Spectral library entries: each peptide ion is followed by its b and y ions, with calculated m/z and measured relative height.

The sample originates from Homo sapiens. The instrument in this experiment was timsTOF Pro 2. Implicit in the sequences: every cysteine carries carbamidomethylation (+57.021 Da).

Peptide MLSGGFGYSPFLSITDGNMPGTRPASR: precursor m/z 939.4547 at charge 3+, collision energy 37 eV
pico 245.13 intens. 14 = b(2)
pico 332.16 intens. 39 = b(3)
pico 421.24 intens. 45 = y(8) 2+
pico 446.21 intens. 43 = b(5)
pico 572.29 intens. 36 = y(11) 2+
pico 593.28 intens. 47 = b(6)
pico 629.80 intens. 45 = y(12) 2+
pico 650.30 intens. 10 = b(7)
pico 736.87 intens. 35 = y(14) 2+
pico 780.38 intens. 17 = y(15) 2+
pico 813.36 intens. 35 = b(8)
pico 836.93 intens. 38 = y(16) 2+
pico 900.39 intens. 21 = b(9)
pico 958.99 intens. 50 = y(18) 2+
pico 1002.50 intens. 53 = y(19) 2+
pico 1084.03 intens. 100 = y(20) 2+
pico 1086.55 intens. 21 = y(10)
pico 1112.54 intens. 71 = y(21) 2+
pico 1144.51 intens. 17 = b(11)
pico 1186.08 intens. 27 = y(22) 2+
pico 1214.59 intens. 36 = y(23) 2+
pico 1242.59 intens. 24 = b(24) 2+
pico 1243.10 intens. 28 = y(24) 2+
pico 1257.60 intens. 40 = b(12)
pico 1286.62 intens. 53 = y(25) 2+
pico 1343.16 intens. 35 = y(26) 2+
pico 1344.63 intens. 53 = b(13)

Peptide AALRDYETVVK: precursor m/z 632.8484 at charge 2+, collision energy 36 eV
pico 246.18 intens. 62 = y(2)
pico 345.25 intens. 42 = y(3)
pico 446.30 intens. 54 = y(4)
pico 527.29 intens. 45 = b(5)
pico 575.34 intens. 64 = y(5)
pico 690.36 intens. 61 = b(6)
pico 738.40 intens. 8 = y(6)
pico 819.40 intens. 41 = b(7)
pico 853.43 intens. 52 = y(7)
pico 920.45 intens. 96 = b(8)
pico 1019.52 intens. 100 = b(9)
pico 1118.58 intens. 57 = b(10)

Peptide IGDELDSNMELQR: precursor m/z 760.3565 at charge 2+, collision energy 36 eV
pico 415.18 intens. 64 = b(4)
pico 416.26 intens. 95 = y(3)
pico 528.27 intens. 100 = b(5)
pico 545.30 intens. 10 = y(4)
pico 643.29 intens. 66 = b(6)
pico 676.34 intens. 85 = y(5)
pico 790.39 intens. 71 = y(6)
pico 877.42 intens. 36 = y(7)
pico 975.41 intens. 69 = b(9)
pico 992.45 intens. 57 = y(8)
pico 1105.53 intens. 60 = y(9)
pico 1217.54 intens. 23 = b(11)

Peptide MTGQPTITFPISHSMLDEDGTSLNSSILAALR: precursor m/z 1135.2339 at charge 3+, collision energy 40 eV
pico 359.24 intens. 74 = y(3)
pico 418.18 intens. 100 = b(4)
pico 430.28 intens. 59 = y(4)
pico 706.36 intens. 58 = b(13) 2+
pico 729.36 intens. 58 = b(7)
pico 815.39 intens. 58 = b(15) 2+
pico 871.93 intens. 55 = b(16) 2+
pico 944.55 intens. 43 = y(9)
pico 977.48 intens. 57 = b(9)
pico 1130.52 intens. 59 = b(21) 2+
pico 1144.67 intens. 50 = y(11)
pico 1174.03 intens. 67 = b(22) 2+
pico 1274.64 intens. 17 = b(12)
pico 1287.65 intens. 42 = y(24) 2+
pico 1302.74 intens. 50 = y(13)
pico 1338.17 intens. 55 = y(25) 2+
pico 1493.76 intens. 45 = y(28) 2+

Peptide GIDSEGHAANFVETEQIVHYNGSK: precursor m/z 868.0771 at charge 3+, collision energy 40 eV
pico 291.17 intens. 50 = y(3)
pico 405.21 intens. 53 = y(4)
pico 550.24 intens. 58 = b(11) 2+
pico 559.24 intens. 33 = b(6)
pico 568.27 intens. 83 = y(5)
pico 599.78 intens. 55 = b(12) 2+
pico 638.32 intens. 60 = y(11) 2+
pico 664.30 intens. 99 = b(13) 2+
pico 696.29 intens. 9 = b(7)
pico 702.84 intens. 100 = y(12) 2+
pico 705.33 intens. 59 = y(6)
pico 752.38 intens. 82 = y(13) 2+
pico 767.33 intens. 44 = b(8)
pico 804.40 intens. 39 = y(7)
pico 825.91 intens. 65 = y(14) 2+
pico 838.37 intens. 45 = b(9)
pico 843.37 intens. 59 = b(16) 2+
pico 917.48 intens. 66 = y(8)
pico 918.45 intens. 37 = y(16) 2+
pico 952.41 intens. 58 = b(10)
pico 1045.54 intens. 51 = y(9)
pico 1099.48 intens. 57 = b(11)
pico 1099.51 intens. 19 = b(20) 2+
pico 1156.53 intens. 46 = b(21) 2+
pico 1159.05 intens. 59 = y(21) 2+
pico 1174.59 intens. 61 = y(10)
pico 1198.55 intens. 20 = b(12)
pico 1216.56 intens. 74 = y(22) 2+
pico 1327.59 intens. 71 = b(13)
pico 1404.68 intens. 23 = y(12)

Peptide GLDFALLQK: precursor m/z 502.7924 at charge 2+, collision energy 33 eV
pico 275.17 intens. 35 = y(2)
pico 388.26 intens. 55 = y(3)
pico 501.34 intens. 33 = y(4)
pico 504.25 intens. 50 = b(5)
pico 572.38 intens. 100 = y(5)
pico 719.45 intens. 58 = y(6)
pico 834.47 intens. 31 = y(7)

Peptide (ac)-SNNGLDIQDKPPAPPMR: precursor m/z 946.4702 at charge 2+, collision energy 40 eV
pico 415.16 intens. 76 = b(4)
pico 500.26 intens. 100 = y(4)
pico 528.24 intens. 54 = b(5)
pico 643.27 intens. 56 = b(6)
pico 668.35 intens. 49 = y(6)
pico 756.35 intens. 50 = b(7)
pico 765.41 intens. 60 = y(7)
pico 884.41 intens. 44 = b(8)
pico 893.50 intens. 74 = y(8)
pico 1008.53 intens. 46 = y(9)
pico 1136.59 intens. 27 = y(10)
pico 1249.67 intens. 9 = y(11)

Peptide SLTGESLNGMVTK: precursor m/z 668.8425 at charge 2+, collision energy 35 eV
pico 201.12 intens. 58 = b(2)
pico 302.17 intens. 46 = b(3)
pico 347.23 intens. 66 = y(3)
pico 478.27 intens. 34 = y(4)
pico 535.29 intens. 100 = y(5)
pico 575.27 intens. 41 = b(6)
pico 649.33 intens. 42 = y(6)
pico 762.42 intens. 22 = y(7)
pico 849.45 intens. 36 = y(8)
pico 978.49 intens. 15 = y(9)
pico 1035.51 intens. 40 = y(10)
pico 1136.56 intens. 32 = y(11)
pico 1190.57 intens. 22 = b(12)